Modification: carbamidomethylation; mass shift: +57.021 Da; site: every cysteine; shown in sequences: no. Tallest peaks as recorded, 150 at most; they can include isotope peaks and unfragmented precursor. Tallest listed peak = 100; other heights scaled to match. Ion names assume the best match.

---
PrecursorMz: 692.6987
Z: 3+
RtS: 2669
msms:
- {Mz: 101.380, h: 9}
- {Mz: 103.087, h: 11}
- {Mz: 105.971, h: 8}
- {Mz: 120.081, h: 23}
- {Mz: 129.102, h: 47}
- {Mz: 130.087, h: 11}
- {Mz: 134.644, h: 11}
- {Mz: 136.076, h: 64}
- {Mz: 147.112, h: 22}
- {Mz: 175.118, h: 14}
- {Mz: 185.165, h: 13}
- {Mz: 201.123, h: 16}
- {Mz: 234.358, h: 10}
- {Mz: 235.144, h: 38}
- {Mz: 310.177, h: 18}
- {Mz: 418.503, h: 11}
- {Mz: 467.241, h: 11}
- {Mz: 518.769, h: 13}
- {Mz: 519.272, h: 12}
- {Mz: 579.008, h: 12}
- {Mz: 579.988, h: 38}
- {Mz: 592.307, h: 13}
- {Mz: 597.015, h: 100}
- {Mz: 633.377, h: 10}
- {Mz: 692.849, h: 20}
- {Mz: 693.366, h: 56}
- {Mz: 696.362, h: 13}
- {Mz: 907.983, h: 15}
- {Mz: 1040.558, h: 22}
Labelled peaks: 136.076: immonium Y, 129.102: y1-H2O, 235.144: a2, 120.081: immonium F, 147.112: y1, 1040.558: b8, 310.177: y2, 518.769: y9++, 696.362: y6, 592.307: y10++, 519.272: y9++ 13C, 130.087: y1-NH3, 633.377: b5
First choice: VYTIRPYFPKDEASVYK - highly likely
Molecular formula: C99H146N22O27 | Residues whose order the peaks leave open: V1-R5, P6-Y7, P9-D11, E12-V15

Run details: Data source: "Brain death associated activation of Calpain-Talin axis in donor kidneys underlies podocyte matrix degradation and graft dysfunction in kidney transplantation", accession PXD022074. Sampled organism(s): Homo sapiens. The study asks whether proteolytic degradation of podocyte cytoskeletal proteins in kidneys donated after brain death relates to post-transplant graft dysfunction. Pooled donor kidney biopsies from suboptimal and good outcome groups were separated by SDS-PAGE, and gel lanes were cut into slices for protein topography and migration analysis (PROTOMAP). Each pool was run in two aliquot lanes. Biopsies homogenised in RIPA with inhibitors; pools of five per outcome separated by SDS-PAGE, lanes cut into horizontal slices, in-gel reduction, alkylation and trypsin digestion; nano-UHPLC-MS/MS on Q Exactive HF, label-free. Sample details: run type: fraction series; material: kidney cortex biopsy, pooled; fraction: gel slice 07. The proteins had been digested by trypsin. Source instrument: Q Exactive HF.